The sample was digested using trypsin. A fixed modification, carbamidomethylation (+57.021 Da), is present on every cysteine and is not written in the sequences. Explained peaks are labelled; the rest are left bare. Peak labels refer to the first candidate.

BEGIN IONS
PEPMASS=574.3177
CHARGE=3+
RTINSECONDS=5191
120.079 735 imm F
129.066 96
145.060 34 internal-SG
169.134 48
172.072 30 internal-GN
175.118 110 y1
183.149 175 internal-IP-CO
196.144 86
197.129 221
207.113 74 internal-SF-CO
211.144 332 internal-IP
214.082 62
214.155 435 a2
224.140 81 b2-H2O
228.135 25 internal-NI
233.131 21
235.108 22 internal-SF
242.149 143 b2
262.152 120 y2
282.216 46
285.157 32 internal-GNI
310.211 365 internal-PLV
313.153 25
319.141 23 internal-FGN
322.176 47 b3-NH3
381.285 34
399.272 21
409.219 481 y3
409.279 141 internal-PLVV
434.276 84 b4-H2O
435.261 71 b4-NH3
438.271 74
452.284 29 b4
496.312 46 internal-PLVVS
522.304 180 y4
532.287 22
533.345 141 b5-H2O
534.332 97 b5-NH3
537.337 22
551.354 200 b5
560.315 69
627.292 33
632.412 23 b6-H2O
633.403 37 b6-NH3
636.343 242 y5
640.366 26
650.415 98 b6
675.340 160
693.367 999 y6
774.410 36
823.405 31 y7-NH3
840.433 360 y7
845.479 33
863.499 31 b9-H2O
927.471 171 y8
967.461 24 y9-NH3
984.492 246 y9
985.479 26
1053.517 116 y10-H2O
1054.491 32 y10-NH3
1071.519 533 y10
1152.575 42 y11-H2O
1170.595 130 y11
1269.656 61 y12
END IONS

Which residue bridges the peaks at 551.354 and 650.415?
Gap: 99.061 | Match: valine (V) | Residue mass: 99.068

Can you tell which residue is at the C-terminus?
Arginine [R].

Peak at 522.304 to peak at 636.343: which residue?
The residue mass of asparagine (N) is 114.043, which matches the gap of 114.039.

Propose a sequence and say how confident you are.
1) QIPLVVSGSFGNIFSR (99%)

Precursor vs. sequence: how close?
The error is +0.3 ppm, given a calculated m/z of 574.3175.

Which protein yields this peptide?
Homoaconitase, mitochondrial (SMACR_05116, A0A8S8ZMY5), residues 677 to 692.

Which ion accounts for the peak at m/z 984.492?
You are looking at y9 at m/z 984.492, which corresponds to the last 9 residues (GSFGNIFSR), charge 1+.

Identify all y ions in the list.
y1, y2, y3, y4, y5, y6, y7, y8, y9, y10, y11 and y12.